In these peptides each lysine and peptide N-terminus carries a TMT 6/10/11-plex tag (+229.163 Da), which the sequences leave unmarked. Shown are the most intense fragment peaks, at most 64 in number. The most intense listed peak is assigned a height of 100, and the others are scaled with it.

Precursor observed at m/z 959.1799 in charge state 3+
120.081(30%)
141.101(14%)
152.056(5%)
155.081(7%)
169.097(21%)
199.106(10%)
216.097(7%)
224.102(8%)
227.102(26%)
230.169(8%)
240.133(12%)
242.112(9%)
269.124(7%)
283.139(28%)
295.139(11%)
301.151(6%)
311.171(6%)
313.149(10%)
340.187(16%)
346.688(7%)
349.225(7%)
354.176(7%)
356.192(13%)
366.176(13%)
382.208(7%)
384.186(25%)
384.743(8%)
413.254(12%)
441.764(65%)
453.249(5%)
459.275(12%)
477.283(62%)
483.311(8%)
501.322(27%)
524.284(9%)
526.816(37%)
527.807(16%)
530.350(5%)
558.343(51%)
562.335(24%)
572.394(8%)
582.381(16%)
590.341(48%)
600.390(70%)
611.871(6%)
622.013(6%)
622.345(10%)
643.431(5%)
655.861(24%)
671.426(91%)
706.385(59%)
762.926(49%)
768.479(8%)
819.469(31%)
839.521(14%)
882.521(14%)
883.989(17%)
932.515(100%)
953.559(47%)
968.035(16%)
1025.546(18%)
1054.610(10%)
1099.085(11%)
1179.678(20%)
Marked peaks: intact tag = 230.169; b3-H2O = 483.311; b3 = 501.322; a4 = 572.394; b4-H2O = 582.381; b4 = 600.390; b6 = 768.479; b8 = 882.521; b9 = 953.559
Peptide: LASVPAGGAVAVSAAPGSAAPAAGSAPAAAEE
Certainty: low

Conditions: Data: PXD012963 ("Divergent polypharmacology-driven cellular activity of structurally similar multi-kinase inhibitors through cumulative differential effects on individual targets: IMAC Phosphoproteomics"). Taxonomy: Homo sapiens. Sample details: strain: NCI-H1155; material: cells; health: lung cancer cell line; dose: 1 µM; time: 3 h; extract: IMAC phosphopeptide enrichment; tmt channels: DMSO vehicle, foretinib, cabozantinib (duplicates each). The protease here was trypsin. Note that the instrument was Q Exactive.